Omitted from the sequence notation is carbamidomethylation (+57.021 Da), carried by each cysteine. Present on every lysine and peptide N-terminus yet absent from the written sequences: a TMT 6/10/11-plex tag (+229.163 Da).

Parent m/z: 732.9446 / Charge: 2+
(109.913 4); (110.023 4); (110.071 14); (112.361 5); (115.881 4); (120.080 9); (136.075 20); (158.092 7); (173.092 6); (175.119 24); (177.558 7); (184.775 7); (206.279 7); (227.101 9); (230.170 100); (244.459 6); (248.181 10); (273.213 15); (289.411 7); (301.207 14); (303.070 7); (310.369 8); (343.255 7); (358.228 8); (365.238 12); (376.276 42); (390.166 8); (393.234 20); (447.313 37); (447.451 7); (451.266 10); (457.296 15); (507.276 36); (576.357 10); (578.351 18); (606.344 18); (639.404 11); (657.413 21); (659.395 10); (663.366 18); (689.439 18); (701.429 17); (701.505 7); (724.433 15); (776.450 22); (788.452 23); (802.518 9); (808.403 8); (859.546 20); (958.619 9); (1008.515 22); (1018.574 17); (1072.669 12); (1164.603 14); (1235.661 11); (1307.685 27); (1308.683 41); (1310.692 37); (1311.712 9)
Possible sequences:
1) YNVGLLEAK - 99%
Monoisotopic mass: 1463.8754 Da
Mass error: -0.5 ppm
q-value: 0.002
Protein match: VWFA domain-containing protein (ITGA2, A0ABI7XWL7)
Species: Felis catus
Peptide ends: one end was not made by the enzyme
Order not fixed by the main ion series: none
Fragment ions: {"376.276": "y1", "447.313": "y2", "576.357": "y3", "689.439": "y4", "802.518": "y5", "859.546": "y6", "958.619": "y7", "393.234": "b1", "507.276": "b2", "606.344": "b3", "663.366": "b4", "776.450": "b5", "1018.574": "b7", "365.238": "a1", "578.351": "a3", "724.433": "parent-NH3^2", "136.075": "immonium Y", "230.170": "cleaved tag"}

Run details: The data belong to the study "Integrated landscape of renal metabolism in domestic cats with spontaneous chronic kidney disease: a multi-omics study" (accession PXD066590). Source species: Felis catus. Sample details: material: kidney medulla. The sample was digested using trypsin. Instrument of acquisition: Orbitrap Fusion Lumos.